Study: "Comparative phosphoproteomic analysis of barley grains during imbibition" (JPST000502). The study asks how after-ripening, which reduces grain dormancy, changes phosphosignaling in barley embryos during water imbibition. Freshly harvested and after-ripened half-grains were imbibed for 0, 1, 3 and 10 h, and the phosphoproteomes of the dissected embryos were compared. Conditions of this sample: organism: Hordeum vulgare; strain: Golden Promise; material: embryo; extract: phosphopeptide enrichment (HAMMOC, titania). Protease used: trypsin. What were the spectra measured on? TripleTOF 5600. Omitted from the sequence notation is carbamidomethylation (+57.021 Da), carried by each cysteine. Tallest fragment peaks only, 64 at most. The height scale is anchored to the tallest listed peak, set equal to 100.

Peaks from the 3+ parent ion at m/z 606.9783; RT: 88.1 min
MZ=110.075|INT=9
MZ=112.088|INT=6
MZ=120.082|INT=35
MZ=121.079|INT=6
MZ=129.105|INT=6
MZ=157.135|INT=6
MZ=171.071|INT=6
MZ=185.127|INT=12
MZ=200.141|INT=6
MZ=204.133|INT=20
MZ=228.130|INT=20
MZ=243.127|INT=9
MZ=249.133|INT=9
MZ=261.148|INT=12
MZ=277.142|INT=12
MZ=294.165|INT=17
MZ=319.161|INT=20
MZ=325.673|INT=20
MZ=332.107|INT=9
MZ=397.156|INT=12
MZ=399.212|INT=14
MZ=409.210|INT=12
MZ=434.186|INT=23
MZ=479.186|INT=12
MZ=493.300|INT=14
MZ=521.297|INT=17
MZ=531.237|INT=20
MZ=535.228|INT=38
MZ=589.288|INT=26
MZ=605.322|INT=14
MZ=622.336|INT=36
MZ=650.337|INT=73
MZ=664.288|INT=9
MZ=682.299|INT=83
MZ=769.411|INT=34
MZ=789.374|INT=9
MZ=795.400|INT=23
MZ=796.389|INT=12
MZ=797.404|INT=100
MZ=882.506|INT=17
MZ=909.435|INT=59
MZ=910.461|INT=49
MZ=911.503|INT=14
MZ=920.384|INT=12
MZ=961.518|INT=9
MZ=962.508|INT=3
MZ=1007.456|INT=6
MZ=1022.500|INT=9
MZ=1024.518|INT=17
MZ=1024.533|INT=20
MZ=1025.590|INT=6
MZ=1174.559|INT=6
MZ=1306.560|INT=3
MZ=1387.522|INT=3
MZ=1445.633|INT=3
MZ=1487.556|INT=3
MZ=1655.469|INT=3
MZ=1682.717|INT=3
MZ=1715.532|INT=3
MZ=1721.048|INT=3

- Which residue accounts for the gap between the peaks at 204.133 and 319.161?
  The difference is 115.028, which corresponds to aspartate (D), residue mass 115.027.

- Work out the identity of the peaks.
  {"y2": 204.133, "y3": 319.161, "y4": 434.186, "y5": 535.228, "y6": 682.299, "y7": 795.400, "y8": 909.435, "y9": 1022.500, "b2": 294.165, "b4": 521.297, "b4++": 261.148, "b5": 650.337, "b5++": 325.673, "b6": 797.404, "b6++": 399.212, "b8": 1024.533, "y6-H2O": 664.288, "b2-NH3": 277.142, "a4": 493.300, "a6": 769.411, "internal TDD": 332.107, "immonium R-NH3": 112.088, "immonium F": 120.082}

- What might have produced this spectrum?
  RHNLEFINIFTDDGK
Confidence: near certain, 99%

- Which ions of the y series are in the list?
  y2, y3, y4, y5, y6, y7, y8 and y9.

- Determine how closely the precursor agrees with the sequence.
  The calculated m/z equals 606.9760; accordingly, the error equals +3.9 ppm.

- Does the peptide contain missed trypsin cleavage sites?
  Missed after R1; count 1.

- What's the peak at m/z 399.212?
  At m/z 399.212: b6++, corresponding to the first 6 residues (RHNLEF), charge 2+.